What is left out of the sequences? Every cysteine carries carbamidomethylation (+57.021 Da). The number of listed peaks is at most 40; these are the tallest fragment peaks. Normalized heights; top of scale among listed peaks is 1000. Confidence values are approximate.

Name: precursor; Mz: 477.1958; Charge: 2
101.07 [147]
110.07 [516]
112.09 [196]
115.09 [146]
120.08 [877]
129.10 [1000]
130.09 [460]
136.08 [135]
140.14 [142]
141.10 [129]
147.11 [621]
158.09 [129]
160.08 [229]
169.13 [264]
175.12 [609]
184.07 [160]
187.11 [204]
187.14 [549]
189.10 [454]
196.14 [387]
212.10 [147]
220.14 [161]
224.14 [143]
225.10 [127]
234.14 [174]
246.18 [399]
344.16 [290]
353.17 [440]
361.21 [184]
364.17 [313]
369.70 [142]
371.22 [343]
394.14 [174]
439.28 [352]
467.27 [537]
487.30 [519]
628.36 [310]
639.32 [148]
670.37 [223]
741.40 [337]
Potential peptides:
#1 S[Phospho]FFMDVK - secure
Mods: phosphorylation on S1 | Elemental formula: C41H61N8O14PS | Calculated mass: 952.3766 Da | Error: +0.5 ppm | Intensity explained: 33% | Precursor neutral mass: 952.377 Da
Labelled peaks:
147.11,y1
246.18,y2
361.21,y3
639.32,y5
129.10,y1-H2O
130.09,y1-NH3
364.17,b3-H3PO4
394.14,FMD internal
120.08,F immonium

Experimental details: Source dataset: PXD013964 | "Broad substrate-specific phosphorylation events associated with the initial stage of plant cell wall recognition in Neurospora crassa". The origin of the sample is Neurospora crassa. Recorded for this sample: strain: FGSC 2489; genotype: wild type; medium: Vogel's salts, pre-grown on 2% sucrose; treatment: cellobiose; dose: 0.5%; time: 2 minute; extract: IMAC phosphopeptide enrichment. The instrument was Q Exactive.